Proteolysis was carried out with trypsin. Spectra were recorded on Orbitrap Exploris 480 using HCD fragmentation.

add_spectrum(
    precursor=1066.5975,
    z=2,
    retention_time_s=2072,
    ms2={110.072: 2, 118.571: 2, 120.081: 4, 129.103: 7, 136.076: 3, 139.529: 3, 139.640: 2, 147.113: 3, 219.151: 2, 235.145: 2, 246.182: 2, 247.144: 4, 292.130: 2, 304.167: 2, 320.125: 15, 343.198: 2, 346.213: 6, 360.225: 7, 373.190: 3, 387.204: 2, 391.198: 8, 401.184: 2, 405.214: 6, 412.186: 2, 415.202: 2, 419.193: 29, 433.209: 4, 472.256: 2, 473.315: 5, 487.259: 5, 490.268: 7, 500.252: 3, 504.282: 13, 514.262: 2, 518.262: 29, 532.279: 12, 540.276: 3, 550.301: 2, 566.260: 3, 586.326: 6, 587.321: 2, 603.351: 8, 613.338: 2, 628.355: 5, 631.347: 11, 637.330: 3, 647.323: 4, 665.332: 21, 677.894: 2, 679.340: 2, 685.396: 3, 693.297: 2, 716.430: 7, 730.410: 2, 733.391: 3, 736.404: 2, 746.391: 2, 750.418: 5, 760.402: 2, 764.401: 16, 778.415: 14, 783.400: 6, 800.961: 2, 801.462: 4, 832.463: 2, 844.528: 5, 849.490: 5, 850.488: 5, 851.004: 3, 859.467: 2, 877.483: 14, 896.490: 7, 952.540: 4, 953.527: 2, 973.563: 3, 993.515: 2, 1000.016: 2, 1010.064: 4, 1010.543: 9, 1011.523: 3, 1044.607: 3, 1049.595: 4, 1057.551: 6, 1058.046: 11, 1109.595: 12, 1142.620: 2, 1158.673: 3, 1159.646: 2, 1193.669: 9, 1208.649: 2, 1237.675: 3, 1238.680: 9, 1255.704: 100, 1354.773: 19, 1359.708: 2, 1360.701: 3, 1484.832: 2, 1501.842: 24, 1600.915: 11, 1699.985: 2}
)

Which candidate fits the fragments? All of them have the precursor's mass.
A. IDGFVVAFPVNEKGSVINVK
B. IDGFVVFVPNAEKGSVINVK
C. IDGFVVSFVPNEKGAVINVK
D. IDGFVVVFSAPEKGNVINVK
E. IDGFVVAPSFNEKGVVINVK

Answer: B (IDGFVVFVPNAEKGSVINVK).

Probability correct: 0.99
Peak assignments: 147.113 (y1 +K), 246.182 (y2 +V), 360.225 (y3 +N), 716.430 (y7), 844.528 (y8 +K), 973.563 (y9 +E), 1044.607 (y10 +A), 1255.704 (y12 +PN), 628.355 (y12++), 1354.773 (y13 +V), 677.894 (y13++), 1501.842 (y14 +F), 1600.915 (y15 +V), 800.961 (y15++), 1699.985 (y16 +V), 850.488 (y16++), 952.540 (y18++ +GF), 433.209 (b4), 532.279 (b5 +V), 631.347 (b6 +V), 778.415 (b7 +F), 877.483 (b8 +V), 129.103 (y1-H2O), 343.198 (y3-NH3), 1238.680 (y12-NH3), 415.202 (b4-H2O), 514.262 (b5-H2O), 613.338 (b6-H2O), 760.402 (b7-H2O), 859.467 (b8-H2O), 405.214 (a4), 504.282 (a5), 603.351 (a6), 750.418 (a7), 849.490 (a8), 219.151 (internal FV-CO), 247.144 (internal FV), 304.167 (internal GFV), 320.125 (internal DGF), 346.213 (internal FVV), 412.186 (internal PNAE), 419.193 (internal DGFV), 540.276 (internal PNAEK), 120.081 (imm. F), 801.462 (y15++ isotope)